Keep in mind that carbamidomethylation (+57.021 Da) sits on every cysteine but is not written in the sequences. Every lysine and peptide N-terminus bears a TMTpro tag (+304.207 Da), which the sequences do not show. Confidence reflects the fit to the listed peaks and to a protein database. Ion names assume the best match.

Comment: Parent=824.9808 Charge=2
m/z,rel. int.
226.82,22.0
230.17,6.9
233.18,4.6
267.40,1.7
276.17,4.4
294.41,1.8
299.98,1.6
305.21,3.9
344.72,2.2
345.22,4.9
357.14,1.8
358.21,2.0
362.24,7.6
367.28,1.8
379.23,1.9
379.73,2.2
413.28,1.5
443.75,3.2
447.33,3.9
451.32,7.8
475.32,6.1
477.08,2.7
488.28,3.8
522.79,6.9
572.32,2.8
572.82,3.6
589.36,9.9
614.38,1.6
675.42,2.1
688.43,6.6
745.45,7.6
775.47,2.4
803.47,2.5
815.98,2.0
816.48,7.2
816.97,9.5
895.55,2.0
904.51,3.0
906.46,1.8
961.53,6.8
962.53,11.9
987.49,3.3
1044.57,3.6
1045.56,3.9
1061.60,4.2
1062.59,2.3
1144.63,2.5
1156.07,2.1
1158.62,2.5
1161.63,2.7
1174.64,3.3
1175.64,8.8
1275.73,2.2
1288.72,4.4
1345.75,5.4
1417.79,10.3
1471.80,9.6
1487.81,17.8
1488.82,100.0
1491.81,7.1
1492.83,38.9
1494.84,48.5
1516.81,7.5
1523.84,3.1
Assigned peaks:
  276.17 y2
  305.21 cleaved tag
  358.21 y3-17
  362.24 b1
  447.33 a2
  475.32 b2
  589.36 b3
  688.43 b4
  745.45 y7
  775.47 b5
  815.98 parent-18^2+
  816.48 parent-17^2+
  816.97 parent-17^2+ isotope
  904.51 b6
  961.53 y9
  1044.57 b8-18
  1045.56 b8-18 isotope
  1161.63 b9
  1174.64 y11
Best match: GLNVSEASVLVTR, confident, 99%
Elemental formula: C65[13C]7H126N18[15N]2O23 | Monoisotopic mass: 1647.9480 Da | Precursor error: -0.6 ppm | Intensity explained: 20% | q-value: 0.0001 | Precursor neutral mass: 1647.947 Da

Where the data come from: Protease used: trypsin. Note that the instrument was Orbitrap Fusion Lumos.